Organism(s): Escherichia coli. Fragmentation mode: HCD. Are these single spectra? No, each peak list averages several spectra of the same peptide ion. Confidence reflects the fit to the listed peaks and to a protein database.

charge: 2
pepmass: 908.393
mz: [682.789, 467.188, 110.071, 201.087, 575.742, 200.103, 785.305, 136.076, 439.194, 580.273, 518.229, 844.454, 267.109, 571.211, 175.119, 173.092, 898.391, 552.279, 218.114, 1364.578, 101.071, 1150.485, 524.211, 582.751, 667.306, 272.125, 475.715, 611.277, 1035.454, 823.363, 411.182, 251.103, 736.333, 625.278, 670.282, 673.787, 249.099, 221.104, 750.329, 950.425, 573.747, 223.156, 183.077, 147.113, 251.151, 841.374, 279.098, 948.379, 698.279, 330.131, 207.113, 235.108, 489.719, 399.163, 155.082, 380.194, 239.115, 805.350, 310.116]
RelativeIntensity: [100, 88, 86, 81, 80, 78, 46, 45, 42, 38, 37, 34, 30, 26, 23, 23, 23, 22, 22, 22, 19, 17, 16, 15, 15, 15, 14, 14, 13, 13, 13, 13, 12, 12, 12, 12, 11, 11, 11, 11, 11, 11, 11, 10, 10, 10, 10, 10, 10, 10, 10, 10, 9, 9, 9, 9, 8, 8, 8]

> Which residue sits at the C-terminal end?
A, that is, alanine.

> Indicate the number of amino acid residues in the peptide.
A total of 17 residues.

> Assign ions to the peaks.
101.071 -> imm. Q; 110.071 -> imm. H; 136.076 -> imm. Y; 173.092 -> a2; 183.077 -> b2-H2O; 200.103 -> y2-H2O; 201.087 -> b2; 207.113 -> int(YA-CO); 218.114 -> y2; 223.156 -> int(HI-CO); 235.108 -> int(YA); 239.115 -> int(EH-CO); 249.099 -> int(EH-H2O); 251.103 -> int(DY-CO); 251.151 -> int(HI); 267.109 -> int(EH); 272.125 -> y3-NH3; 279.098 -> int(DY); 310.116 -> int(HGD); 330.131 -> b3; 380.194 -> int(EHI); 399.163 -> int(SSSH); 439.194 -> a4; 467.188 -> b4; 489.719 -> b9 2+; 518.229 -> b10 2+; 552.279 -> a5; 575.742 -> b11 2+; 580.273 -> b5; 625.278 -> b12 2+; 667.306 -> b6; 673.787 -> b13-H2O 2+; 682.789 -> b13 2+; 736.333 -> b7-H2O; 823.363 -> b8-H2O; 841.374 -> b8; 1035.454 -> b10; 1150.485 -> b11; 1364.578 -> b13

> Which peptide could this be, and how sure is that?
1) AEEHISSSHGDVDYAQA (high, 99%)

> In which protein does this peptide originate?
ATP synthase epsilon chain (atpC, P0A6E6), residues 102 to 118.

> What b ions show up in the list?
b2, b3, b4, b5, b6, b8, b9, b10, b11, b12 and b13.